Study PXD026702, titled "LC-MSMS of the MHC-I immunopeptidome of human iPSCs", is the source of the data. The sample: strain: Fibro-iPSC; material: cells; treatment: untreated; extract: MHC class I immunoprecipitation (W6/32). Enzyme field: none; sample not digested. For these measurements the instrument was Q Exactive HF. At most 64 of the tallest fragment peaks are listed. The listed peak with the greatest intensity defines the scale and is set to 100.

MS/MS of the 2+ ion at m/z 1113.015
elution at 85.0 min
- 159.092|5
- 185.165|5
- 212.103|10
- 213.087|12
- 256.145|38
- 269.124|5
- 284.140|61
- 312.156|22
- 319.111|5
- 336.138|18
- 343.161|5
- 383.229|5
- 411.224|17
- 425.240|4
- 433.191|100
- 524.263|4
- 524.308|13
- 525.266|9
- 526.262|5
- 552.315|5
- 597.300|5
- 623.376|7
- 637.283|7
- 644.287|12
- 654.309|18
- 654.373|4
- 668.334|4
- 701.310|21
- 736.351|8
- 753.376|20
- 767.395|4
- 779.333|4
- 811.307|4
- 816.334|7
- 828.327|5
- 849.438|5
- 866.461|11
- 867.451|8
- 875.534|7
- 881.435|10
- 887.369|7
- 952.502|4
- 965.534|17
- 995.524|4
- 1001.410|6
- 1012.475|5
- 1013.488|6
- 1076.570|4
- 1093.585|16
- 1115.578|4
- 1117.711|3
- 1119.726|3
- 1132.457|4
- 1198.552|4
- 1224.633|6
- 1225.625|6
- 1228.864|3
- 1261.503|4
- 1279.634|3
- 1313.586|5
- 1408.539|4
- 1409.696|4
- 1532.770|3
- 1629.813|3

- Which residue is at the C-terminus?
  That is methionine (M).

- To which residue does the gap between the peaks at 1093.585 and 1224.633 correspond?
  Observed 131.048, residue mass 131.040, matched to methionine (M).

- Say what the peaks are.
  336.138 y2, 433.191 y3, 644.287 y5, 701.310 y6, 816.334 y7, 887.369 y8, 1001.410 y9, 1132.457 y10, 425.240 b4, 524.308 b5, 623.376 b6, 866.461 b8, 965.534 b9, 1093.585 b10, 1224.633 b11, 1409.696 b13, 849.438 b8-NH3, 1076.570 b10-NH3, 185.165 a2, 212.103 internal-PN, 213.087 internal-PD, 256.145 internal-PW-CO, 269.124 internal-GPN, 284.140 internal-PW, 312.156 internal-VPD, 343.161 internal-VNE, 411.224 internal-VPDV, 525.266 internal-PDVVN, 654.309 internal-PDVVNE, 159.092 imm. W, 1225.625 b11 isotope

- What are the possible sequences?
  LVPDVVNEVQMNADGPNPWM, highly likely, 90%

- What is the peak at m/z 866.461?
  That's b8 at m/z 866.461, in other words the first 8 residues (LVPDVVNE), charge 1+.